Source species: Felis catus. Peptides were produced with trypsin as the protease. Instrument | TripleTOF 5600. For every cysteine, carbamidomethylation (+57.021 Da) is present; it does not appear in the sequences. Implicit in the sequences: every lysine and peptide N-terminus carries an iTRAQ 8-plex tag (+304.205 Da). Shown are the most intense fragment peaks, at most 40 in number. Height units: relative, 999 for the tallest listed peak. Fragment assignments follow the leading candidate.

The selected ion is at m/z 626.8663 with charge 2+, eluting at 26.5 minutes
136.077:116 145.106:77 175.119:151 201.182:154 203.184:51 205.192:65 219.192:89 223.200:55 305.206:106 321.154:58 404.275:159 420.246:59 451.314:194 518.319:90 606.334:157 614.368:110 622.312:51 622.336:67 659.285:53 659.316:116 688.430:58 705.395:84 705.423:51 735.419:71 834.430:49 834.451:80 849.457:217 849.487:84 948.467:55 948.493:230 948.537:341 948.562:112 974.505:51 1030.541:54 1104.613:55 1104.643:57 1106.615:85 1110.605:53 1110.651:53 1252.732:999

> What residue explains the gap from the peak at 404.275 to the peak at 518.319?
They sit 114.044 apart, and that matches asparagine (N) (residue mass 114.043).

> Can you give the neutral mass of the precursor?
1251.718 Da, the result of (m/z minus 1.00728) times 2.

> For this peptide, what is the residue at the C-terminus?
Arginine, i.e. R.

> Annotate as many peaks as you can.
175.119 y1, 622.336 y6, 735.419 y7, 849.457 y8, 404.275 b1, 518.319 b2, 688.430 b4, 321.154 y2-NH3, 1252.732 prec, 136.077 immonium Y

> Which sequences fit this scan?
VNLGVGAYR
Probability correct: 0.99

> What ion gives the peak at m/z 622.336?
At m/z 622.336: y6, corresponding to the last 6 residues (GVGAYR), charge 1+.

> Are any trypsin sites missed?
None present.

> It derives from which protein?
Aspartate aminotransferase (GOT1, A0ABI7YEG4), residues 34 to 42.

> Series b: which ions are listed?
b1, b2 and b4.